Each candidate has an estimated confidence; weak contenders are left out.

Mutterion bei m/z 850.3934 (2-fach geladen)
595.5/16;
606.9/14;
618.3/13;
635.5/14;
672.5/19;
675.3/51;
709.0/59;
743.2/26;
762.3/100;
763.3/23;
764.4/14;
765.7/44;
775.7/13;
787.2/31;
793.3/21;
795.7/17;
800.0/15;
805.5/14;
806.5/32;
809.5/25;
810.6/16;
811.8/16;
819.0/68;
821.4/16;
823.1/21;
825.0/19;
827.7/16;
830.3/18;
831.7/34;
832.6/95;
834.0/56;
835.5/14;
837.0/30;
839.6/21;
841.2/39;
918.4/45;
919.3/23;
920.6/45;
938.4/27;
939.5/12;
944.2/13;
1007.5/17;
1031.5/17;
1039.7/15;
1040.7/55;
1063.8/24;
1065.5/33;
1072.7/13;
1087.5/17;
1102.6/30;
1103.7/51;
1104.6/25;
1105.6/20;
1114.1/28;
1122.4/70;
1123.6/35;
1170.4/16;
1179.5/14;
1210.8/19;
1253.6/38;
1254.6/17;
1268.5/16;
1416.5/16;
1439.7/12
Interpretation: GLLYMGM[Oxidation]GVSGGEEGAR
Match probability: 99%
Lower-ranked matches: none
Modifications: oxidation on M7 | Calculated mass: 1698.7705 Da | Precursor error: +1.0 ppm | Share of listed intensity explained: 39% | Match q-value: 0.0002 | Precursor neutral mass: 1698.772 Da | Stretches of unproven order: G1-L2, G8-V9, G12-E13, E14-R17
Fragment annotation: 618.3 [y6] | 675.3 [y7] | 762.3 [y8] | 918.4 [y10] | 1065.5 [y11] | 1122.4 [y12] | 1253.6 [y13] | 1416.5 [y14] | 709.0 [y14++] | 765.7 [y15++] | 938.4 [b9] | 1268.5 [b13] | 821.4 [b8-H2O] | 1007.5 [b10-H2O] | 841.2 [prec-H2O++] | 763.3 [y8 isotope] | 919.3 [y10 isotope] | 939.5 [b9 isotope] | 1123.6 [y12 isotope] | 1254.6 [y13 isotope]

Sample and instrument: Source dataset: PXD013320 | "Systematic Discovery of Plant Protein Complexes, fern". The sample was taken from Ceratopteris richardii. Digestion protease: trypsin. Analysis was carried out on Orbitrap Fusion. Expect fragment mass errors of up to 0.5 m/z.